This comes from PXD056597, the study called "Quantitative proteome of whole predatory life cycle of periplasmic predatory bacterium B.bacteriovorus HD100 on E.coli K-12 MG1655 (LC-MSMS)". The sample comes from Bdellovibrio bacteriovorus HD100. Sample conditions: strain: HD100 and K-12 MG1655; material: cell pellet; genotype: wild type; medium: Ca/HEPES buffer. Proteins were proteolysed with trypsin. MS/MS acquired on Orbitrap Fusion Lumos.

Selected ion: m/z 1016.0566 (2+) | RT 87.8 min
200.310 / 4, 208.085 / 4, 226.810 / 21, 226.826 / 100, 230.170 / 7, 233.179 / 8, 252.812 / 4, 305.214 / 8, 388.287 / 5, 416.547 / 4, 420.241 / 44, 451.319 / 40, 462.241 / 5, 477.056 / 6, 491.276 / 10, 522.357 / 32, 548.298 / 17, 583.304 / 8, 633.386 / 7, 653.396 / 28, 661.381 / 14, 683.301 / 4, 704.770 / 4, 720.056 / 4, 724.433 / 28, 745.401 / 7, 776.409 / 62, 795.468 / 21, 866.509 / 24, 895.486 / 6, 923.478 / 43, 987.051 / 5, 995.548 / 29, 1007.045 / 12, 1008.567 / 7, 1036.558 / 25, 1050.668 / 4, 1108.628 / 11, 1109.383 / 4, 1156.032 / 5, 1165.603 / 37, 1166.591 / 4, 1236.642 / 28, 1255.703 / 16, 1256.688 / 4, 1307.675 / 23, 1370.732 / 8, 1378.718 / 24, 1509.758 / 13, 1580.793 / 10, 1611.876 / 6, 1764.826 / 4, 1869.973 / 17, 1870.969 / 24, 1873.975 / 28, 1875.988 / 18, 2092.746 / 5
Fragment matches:
cleaved tag 305.214
b1 420.241
y1 451.319
b2 491.276
y2 522.357
b3 548.298
a4 633.386
y3 653.396
b4 661.381
y4 724.433
b5 776.409
y5 795.468
y6 866.509
a6 895.486
b6 923.478
y7 995.548
parent-H2O++ 1007.045
a7 1008.567
b7 1036.558
y8 1108.628
b8 1165.603
b9 1236.642
y9 1255.703
b10 1307.675
y10 1370.732
b11 1378.718
b12 1509.758
b13 1580.793
y13 1611.876
Peptide matches:
* [TMTpro]-DAGLDFIEAAAMAK[TMTpro]: 99%
Chemical formula: C78[13C]14H149N17[15N]4O27S
Monoisotopic mass: 2030.1004 Da
Precursor error: -0.8 ppm
Intensity explained: 67%
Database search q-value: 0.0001
Protein match: Short/branched chain specific acyl-CoA dehydrogenase, mitochondrial (Bd1973, Q6MLN4)
Protein positions: 315-328
Taxon: Bdellovibrio bacteriovorus